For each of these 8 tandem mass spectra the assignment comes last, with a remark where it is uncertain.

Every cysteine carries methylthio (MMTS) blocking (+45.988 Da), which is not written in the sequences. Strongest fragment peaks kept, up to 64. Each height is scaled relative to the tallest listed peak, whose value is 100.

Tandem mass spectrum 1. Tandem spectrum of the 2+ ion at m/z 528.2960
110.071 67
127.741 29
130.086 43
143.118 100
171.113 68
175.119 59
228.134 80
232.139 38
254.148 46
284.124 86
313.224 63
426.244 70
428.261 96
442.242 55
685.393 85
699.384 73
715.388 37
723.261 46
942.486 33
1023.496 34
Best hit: unknown

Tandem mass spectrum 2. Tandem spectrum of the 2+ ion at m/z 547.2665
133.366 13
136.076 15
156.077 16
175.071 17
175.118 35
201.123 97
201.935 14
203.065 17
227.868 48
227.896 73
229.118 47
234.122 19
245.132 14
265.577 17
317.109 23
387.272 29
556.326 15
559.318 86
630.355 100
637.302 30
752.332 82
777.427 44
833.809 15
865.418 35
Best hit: DSNFAGDLVR
Confidence: 0.95
Peak assignments:
133.366 13 none
136.076 15 none
156.077 16 none
175.071 17 a2
175.118 35 y1
201.123 97 none
201.935 14 none
203.065 17 b2
227.868 48 none
227.896 73 none
229.118 47 none
234.122 19 none
245.132 14 none
265.577 17 none
317.109 23 b3
387.272 29 y3
556.326 15 none
559.318 86 y5
630.355 100 y6
637.302 30 none
752.332 82 none
777.427 44 y7
833.809 15 none
865.418 35 none

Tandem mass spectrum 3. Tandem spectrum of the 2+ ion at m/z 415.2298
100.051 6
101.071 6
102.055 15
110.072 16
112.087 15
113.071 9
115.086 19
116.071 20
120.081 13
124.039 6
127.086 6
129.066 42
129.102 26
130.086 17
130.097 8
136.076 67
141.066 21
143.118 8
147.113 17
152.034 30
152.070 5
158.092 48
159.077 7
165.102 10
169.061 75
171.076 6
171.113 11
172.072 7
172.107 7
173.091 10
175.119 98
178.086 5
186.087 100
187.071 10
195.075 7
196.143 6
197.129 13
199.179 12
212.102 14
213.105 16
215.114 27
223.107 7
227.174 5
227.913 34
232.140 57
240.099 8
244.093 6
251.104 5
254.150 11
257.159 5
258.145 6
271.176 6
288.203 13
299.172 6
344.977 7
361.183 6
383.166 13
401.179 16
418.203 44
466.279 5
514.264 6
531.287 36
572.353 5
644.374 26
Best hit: GQIIGEGR
Confidence: 0.90
Peak assignments:
100.051 6 none
101.071 6 imm. Q
102.055 15 imm. E
110.072 16 none
112.087 15 imm. R-NH3
113.071 9 none
115.086 19 none
116.071 20 none
120.081 13 none
124.039 6 none
127.086 6 none
129.066 42 none
129.102 26 none
130.086 17 none
130.097 8 none
136.076 67 none
141.066 21 none
143.118 8 internal IG-CO
147.113 17 none
152.034 30 none
152.070 5 none
158.092 48 a2
159.077 7 internal GE-CO
165.102 10 none
169.061 75 b2-NH3
171.076 6 none
171.113 11 internal IG
172.072 7 none
172.107 7 none
173.091 10 none
175.119 98 y1
178.086 5 none
186.087 100 b2
187.071 10 internal GE
195.075 7 none
196.143 6 none
197.129 13 none
199.179 12 internal II-CO
212.102 14 none
213.105 16 none
215.114 27 y2-NH3
223.107 7 none
227.174 5 internal II
227.913 34 none
232.140 57 y2
240.099 8 none
244.093 6 internal GEG
251.104 5 none
254.150 11 none
257.159 5 none
258.145 6 none
271.176 6 a3
288.203 13 none
299.172 6 b3
344.977 7 none
361.183 6 y3
383.166 13 none
401.179 16 y4-NH3
418.203 44 y4
466.279 5 none
514.264 6 y5-NH3
531.287 36 y5
572.353 5 none
644.374 26 y6

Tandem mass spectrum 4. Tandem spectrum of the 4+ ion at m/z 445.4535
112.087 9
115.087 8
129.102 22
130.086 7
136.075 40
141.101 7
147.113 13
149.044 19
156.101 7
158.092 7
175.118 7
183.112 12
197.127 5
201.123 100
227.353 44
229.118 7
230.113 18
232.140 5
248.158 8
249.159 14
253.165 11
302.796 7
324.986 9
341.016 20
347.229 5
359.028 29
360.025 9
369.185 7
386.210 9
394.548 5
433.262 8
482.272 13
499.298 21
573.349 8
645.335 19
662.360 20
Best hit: none found

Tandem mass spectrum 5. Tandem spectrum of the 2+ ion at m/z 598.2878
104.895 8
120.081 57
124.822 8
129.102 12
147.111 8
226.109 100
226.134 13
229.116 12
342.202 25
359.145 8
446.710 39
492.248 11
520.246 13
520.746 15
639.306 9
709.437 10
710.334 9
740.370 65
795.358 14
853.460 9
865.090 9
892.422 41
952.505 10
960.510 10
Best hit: no reliable match

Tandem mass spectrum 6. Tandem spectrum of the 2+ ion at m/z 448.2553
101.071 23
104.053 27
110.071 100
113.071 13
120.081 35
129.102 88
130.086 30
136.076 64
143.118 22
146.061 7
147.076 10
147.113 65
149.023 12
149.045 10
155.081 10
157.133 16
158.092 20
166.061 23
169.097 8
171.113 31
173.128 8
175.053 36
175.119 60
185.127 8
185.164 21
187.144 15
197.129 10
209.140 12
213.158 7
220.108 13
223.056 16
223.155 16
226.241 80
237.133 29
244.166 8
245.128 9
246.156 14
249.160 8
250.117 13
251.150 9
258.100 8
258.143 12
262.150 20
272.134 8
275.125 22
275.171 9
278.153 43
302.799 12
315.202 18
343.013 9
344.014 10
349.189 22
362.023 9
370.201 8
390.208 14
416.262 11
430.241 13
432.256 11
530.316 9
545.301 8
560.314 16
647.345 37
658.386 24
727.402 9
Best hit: unidentified

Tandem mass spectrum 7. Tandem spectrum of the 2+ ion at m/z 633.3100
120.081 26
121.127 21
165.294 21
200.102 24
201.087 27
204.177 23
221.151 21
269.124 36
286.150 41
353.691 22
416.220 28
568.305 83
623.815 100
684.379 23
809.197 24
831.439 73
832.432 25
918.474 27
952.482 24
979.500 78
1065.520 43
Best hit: AEFSPAQFSGPK
Confidence: 0.70
Peak assignments:
120.081 26 imm. F
121.127 21 none
165.294 21 none
200.102 24 none
201.087 27 b2
204.177 23 none
221.151 21 none
269.124 36 none
286.150 41 none
353.691 22 none
416.220 28 y8++
568.305 83 none
623.815 100 none
684.379 23 none
809.197 24 none
831.439 73 y8
832.432 25 none
918.474 27 y9
952.482 24 none
979.500 78 none
1065.520 43 y10

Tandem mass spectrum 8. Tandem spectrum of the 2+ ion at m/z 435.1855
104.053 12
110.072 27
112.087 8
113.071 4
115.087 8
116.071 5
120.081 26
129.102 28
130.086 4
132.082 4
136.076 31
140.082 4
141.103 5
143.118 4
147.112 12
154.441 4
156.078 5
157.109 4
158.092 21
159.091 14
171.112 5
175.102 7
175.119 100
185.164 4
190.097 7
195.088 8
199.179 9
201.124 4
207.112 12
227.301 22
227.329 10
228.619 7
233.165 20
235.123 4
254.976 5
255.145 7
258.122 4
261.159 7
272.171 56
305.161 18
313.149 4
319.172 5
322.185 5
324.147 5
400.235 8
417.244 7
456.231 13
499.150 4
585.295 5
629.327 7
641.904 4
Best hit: unidentified

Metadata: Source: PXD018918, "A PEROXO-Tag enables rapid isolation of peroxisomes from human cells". Taxonomy: Homo sapiens. The study introduces a peroxisome-targeted 3XHA epitope tag (PEROXO-Tag) and an anti-HA immunoprecipitation workflow for rapid isolation of peroxisomes from HEK293T cells, characterised by proteomics. Sample details: strain: HEK293T; material: whole-cell lysate; extract: none (whole-cell digest); pool: Control-PEROXO and HA-PEROXO cells combined, high pH fractionated. Digestion protease: trypsin. Mass spectrometer: Q Exactive HF-X.